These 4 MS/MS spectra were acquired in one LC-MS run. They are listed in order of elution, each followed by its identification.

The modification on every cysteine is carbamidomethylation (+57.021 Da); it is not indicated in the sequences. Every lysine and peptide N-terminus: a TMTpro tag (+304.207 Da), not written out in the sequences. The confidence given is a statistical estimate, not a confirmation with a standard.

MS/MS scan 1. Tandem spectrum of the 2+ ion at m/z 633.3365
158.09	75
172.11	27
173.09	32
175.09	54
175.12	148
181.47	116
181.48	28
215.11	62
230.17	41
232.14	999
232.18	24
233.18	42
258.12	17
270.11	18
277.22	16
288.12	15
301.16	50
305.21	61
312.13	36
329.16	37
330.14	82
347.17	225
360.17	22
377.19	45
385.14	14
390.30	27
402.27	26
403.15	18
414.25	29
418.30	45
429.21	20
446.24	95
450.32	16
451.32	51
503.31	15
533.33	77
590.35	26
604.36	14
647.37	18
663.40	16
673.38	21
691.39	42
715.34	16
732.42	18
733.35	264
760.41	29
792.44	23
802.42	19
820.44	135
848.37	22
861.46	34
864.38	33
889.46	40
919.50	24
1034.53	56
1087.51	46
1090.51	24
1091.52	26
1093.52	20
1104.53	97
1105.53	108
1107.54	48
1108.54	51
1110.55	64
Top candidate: LDGTEVN(+0.98)GR
Conf.: 99%
Other possibilities: n/a
PTMs: deamidation on N7
Elemental formula: C46[13C]7H89N13[15N]2O20
Assigned peaks: 158.09 y1-NH3+; 175.12 y1+; 215.11 y2-NH3+; 232.14 y2+; 270.11 GTE-H2O internal; 288.12 GTE internal; 305.21 whole tag; 329.16 y3-H2O+; 330.14 y3-NH3+; 347.17 y3+; 390.30 a1+; 403.15 DGTE internal; 418.30 b1+; 429.21 y4-NH3+; 446.24 y4+; 533.33 b2+; 590.35 b3+; 663.40 a4+; 673.38 b4-H2O+; 691.39 b4+; 715.34 y7-H2O+; 733.35 y7+; 792.44 a5+; 802.42 b5-H2O+; 820.44 b5+; 848.37 y8+; 919.50 b6+; 1034.53 b7+

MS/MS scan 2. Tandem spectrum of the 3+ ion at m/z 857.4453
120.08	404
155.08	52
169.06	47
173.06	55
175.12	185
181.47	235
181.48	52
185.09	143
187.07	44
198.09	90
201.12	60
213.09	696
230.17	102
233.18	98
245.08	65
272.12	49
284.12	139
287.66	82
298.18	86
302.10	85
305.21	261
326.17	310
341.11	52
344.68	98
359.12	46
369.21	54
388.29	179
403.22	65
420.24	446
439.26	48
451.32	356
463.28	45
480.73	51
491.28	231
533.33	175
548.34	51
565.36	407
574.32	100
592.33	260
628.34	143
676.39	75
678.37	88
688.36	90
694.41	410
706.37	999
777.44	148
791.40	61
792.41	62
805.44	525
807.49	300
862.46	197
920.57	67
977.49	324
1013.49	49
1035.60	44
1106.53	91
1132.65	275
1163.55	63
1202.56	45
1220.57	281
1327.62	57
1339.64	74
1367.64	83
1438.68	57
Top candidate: DATNVGDEGGFAPN(+0.98)ILENK
Conf.: 99%
Other possibilities: n/a
PTMs: deamidation on N14
Elemental formula: C99[13C]14H178N24[15N]4O39
Assigned peaks: 120.08 F immonium; 169.06 EG-H2O internal; 173.06 GD internal; 185.09 PN(+0.98)-CO internal; 187.07 EG internal; 213.09 PN(+0.98) internal; 245.08 DE internal; 272.12 VGD internal; 284.12 APN(+0.98) internal; 302.10 GDE internal; 305.21 whole tag; 326.17 PN(+0.98)I internal; 359.12 GDEG internal; 420.24 b1+; 439.26 PN(+0.98)IL internal; 451.32 y1+; 463.28 a2+; 491.28 b2+; 548.34 y2-NH3+; 565.36 y2+; 574.32 b3-H2O+; 592.33 b3+; 676.39 y3-H2O+; 678.37 a4+; 688.36 b4-H2O+; 694.41 y3+; 706.37 b4+; 777.44 a5+; 805.44 b5+; 807.49 y4+; 862.46 b6+; 920.57 y5+; 977.49 b7+; 1035.60 y6+; 1106.53 b8+; 1132.65 y7+; 1163.55 b9+; 1202.56 b10-H2O+; 1220.57 b10+; 1339.64 a11+; 1367.64 b11+; 1438.68 b12+

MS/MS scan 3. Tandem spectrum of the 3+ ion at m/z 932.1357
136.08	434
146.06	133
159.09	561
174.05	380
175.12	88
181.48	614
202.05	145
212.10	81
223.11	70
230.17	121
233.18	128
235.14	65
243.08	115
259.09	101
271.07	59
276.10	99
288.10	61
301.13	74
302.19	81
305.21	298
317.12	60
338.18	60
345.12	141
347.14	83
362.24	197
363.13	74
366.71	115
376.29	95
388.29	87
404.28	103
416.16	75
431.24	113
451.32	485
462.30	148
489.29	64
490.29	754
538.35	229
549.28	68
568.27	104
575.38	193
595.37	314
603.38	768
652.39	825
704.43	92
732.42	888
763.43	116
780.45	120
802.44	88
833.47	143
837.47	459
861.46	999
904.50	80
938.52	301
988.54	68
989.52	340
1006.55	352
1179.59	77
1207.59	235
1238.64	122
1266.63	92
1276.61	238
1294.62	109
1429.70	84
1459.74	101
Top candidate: GQIEEAGW(+31.99)SYVGGWTGQGGSK
Conf.: 90%
Other possibilities: n/a
PTMs: dioxidation on W8
Elemental formula: C111[13C]14H186N28[15N]4O40
Assigned peaks: 136.08 Y immonium; 159.09 W immonium; 259.09 EE internal; 276.10 GW(+31.99) internal; 301.13 GGW internal; 305.21 whole tag; 345.12 GW(+31.99)S-H2O internal; 347.14 AGW(+31.99) internal; 362.24 b1+; 363.13 GW(+31.99)S internal; 451.32 y1+; 462.30 a2+; 490.29 b2+; 538.35 y2+; 575.38 a3+; 595.37 y3+; 603.38 b3+; 652.39 y4+; 704.43 a4+; 732.42 b4+; 763.43 y5-NH3+; 780.45 y5+; 833.47 a5+; 837.47 y6+; 861.46 b5+; 938.52 y7+; 989.52 b7+; 1179.59 a8+; 1207.59 b8+; 1238.64 y10+; 1266.63 a9+; 1276.61 b9-H2O+; 1294.62 b9+

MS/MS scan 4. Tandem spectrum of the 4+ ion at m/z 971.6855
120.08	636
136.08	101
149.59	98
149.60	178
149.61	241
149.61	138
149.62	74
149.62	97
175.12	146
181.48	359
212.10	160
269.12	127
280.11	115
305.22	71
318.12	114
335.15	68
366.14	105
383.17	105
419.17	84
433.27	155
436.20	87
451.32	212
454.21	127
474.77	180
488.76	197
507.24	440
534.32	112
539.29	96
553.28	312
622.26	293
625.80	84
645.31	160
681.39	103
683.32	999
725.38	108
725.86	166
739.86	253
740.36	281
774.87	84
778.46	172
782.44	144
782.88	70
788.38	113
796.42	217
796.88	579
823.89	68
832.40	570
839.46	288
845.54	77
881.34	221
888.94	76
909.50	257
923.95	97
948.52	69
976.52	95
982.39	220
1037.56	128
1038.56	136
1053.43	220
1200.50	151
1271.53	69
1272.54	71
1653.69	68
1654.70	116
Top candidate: QTFTGHESDINAICFFPNGEAICTGSDDASCR via the M+2 peak
Conf.: 85%
Other possibilities: n/a
PTMs: only the fixed ones
Elemental formula: C156[13C]7H246N44[15N]2O58S3
Assigned peaks: 120.08 F immonium; 175.12 y1+; 269.12 PNG internal; 305.22 whole tag; 318.12 y2-NH3+; 335.15 y2+; 433.27 b1+; 488.76 b6++; 534.32 b2+; 553.28 b7++; 645.31 b9-H2O++; 681.39 b3+; 782.44 b4+; 839.46 b5+; 948.52 a6+; 976.52 b6+

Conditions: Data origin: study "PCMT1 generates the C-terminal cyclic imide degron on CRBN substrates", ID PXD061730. Organisms in this study: Homo sapiens and Mus musculus. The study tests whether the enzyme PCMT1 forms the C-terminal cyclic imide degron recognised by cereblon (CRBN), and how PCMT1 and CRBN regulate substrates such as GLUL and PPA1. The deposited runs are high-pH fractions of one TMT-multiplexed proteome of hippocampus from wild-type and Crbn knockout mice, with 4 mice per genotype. Sample details: run type: fraction series; material: hippocampus; tmt channels: wild type and Crbn knockout mice (4 each); fraction: 14. Protein digestion was performed with trypsin. Recorded with HCD fragmentation (instrument: Orbitrap Eclipse).